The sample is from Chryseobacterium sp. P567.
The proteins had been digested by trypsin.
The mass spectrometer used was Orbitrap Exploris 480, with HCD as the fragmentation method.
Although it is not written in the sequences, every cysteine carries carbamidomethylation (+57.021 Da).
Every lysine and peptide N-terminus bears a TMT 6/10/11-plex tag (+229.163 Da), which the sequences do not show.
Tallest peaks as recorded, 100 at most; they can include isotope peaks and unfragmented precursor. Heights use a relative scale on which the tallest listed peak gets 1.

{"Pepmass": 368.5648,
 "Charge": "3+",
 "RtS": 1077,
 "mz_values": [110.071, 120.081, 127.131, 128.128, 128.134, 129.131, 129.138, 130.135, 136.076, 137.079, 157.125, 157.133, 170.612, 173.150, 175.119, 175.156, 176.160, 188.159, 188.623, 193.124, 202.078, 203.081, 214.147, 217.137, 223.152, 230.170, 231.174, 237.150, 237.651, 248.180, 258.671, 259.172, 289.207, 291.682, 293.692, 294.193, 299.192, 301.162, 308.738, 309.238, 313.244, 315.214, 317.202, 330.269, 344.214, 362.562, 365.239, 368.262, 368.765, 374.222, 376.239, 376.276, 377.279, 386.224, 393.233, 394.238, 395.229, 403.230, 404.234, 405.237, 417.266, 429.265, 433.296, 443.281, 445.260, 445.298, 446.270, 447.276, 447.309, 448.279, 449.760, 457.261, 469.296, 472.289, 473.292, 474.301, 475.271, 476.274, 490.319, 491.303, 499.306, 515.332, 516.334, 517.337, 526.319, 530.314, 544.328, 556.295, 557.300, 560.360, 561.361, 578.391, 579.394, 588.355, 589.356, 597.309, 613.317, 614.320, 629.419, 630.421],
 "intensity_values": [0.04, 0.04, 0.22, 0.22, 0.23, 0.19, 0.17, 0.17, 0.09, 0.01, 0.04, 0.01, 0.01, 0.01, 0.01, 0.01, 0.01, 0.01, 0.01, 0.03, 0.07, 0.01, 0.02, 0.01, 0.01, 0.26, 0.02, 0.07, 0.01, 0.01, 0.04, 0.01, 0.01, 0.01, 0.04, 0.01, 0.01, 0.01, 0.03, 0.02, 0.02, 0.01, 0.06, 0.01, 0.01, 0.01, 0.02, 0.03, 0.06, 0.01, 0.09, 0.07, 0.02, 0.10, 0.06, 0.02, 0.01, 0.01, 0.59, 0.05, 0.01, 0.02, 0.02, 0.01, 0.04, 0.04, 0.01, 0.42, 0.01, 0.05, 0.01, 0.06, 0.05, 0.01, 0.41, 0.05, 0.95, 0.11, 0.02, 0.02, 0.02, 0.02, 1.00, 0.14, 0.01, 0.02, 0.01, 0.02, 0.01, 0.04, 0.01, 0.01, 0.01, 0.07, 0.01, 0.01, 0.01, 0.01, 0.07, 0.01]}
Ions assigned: 127.131 reporter, 128.128 reporter, 128.134 reporter, 129.131 reporter, 129.138 reporter, 130.135 reporter, 214.147 y2-H2O^2, 223.152 y2^2, 230.170 whole tag, 231.174 whole tag isotope, 258.671 y3^2, 259.172 y3^2 isotope, 289.207 a1, 315.214 y4^2, 317.202 b1, 362.562 precursor-H2O^3, 376.239 a2, 376.276 y1, 377.279 y1 isotope, 386.224 b2-H2O, 404.234 b2, 405.237 b2 isotope, 445.298 y2, 447.276 a3, 448.279 a3 isotope, 457.261 b3-H2O, 475.271 b3, 476.274 b3 isotope, 499.306 y3-NH3, 516.334 y3, 517.337 y3 isotope, 560.360 a4, 561.361 a4 isotope, 588.355 b4, 589.356 b4 isotope, 629.419 y4, 630.421 y4 isotope
Best hit: SSALAS[Dehydrated]K (90%)
Modifications: dehydration on S6 | Molecular formula: C43[13C]8H88N10[15N]2O14 | Theoretical neutral mass: 1102.6752 Da | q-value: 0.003